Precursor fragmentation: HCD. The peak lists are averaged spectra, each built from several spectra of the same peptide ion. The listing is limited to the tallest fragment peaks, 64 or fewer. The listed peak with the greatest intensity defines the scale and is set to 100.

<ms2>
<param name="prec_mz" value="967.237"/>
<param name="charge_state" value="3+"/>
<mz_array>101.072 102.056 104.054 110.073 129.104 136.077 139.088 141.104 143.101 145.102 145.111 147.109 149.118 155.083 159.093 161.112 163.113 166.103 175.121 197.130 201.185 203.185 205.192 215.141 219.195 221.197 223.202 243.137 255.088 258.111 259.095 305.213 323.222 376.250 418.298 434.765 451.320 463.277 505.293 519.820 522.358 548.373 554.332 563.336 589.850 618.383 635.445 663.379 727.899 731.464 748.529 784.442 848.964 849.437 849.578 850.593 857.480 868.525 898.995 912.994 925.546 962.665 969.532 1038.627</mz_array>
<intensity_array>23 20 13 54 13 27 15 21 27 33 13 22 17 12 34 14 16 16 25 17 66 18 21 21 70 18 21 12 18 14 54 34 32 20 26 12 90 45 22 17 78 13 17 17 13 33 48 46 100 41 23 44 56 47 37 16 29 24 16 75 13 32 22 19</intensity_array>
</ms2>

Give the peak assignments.
451.320: y1, 522.358: y2, 635.445: y3, 748.529: y4, 849.578: y5, 962.665: y6, 376.250: b1, 505.293: b2, 618.383: b3, 731.464: b4, 868.525: b5, 434.765: b5++, 925.546: b6, 463.277: b6++, 1038.627: b7, 519.820: b7++, 563.336: b8++, 663.379: b10++, 727.899: b11++, 784.442: b12++, 848.964: b13++, 912.994: b14++, 969.532: b15++, 554.332: b8-H2O++, 589.850: b9-H2O++, 197.130: internal IT-H2O, 215.141: internal IT, 243.137: internal EI, 258.111: internal EQ, 259.095: internal EE, 101.072: immonium Q, 102.056: immonium E, 110.073: immonium H, 305.213: cleaved tag, 850.593: y5 isotope

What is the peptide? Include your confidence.
- [iTRAQ8plex]-AEILHGISAEELEQLITLIAK[iTRAQ8plex] - secure, 99%